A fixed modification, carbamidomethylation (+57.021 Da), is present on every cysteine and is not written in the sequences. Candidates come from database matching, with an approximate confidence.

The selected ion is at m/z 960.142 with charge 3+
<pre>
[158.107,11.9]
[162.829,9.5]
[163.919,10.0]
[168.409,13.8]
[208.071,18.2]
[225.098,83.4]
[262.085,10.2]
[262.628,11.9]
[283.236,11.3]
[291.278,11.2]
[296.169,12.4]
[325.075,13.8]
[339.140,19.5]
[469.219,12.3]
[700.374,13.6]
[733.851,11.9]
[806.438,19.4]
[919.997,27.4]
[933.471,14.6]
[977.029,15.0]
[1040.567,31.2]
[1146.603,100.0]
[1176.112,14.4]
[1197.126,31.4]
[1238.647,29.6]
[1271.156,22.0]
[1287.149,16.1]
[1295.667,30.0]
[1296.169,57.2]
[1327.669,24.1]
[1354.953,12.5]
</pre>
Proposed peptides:
1. SHNM[+15.9949]TPDQIVEAIRLNNQTAPSGNVR	highly likely, 90%
Molecular formula: C118H196N40O42S
Calculated mass: 2877.4152 Da
Intensity explained: 59%
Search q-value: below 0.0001
Source protein: Acriflavin resistance protein (Fjoh_4285, A5FBY4)
Protein's organism: Flavobacterium johnsoniae
Measured neutral mass: 2877.404 Da
Explained peaks: y7 (700.374) | y17^2+ (919.997) | y19^2+ (1040.567) | y21^2+ (1146.603) | y22^2+ (1197.126) | y24^2+ (1327.669) | b2 (225.098) | b3 (339.140) | y24-CH4SO^2+ (1295.667) | NM[+15.9949] internal (262.085) | y24-CH4SO^2+ iso1 (1296.169)

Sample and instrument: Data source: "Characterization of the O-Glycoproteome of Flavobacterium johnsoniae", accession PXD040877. The sample was prepared from Flavobacterium johnsoniae UW101. Sample details: strain: UW101; extract: SDS-PAGE gel bands, trypsin digest. For digestion, trypsin was used. Mass spectrometer: Orbitrap Fusion Lumos.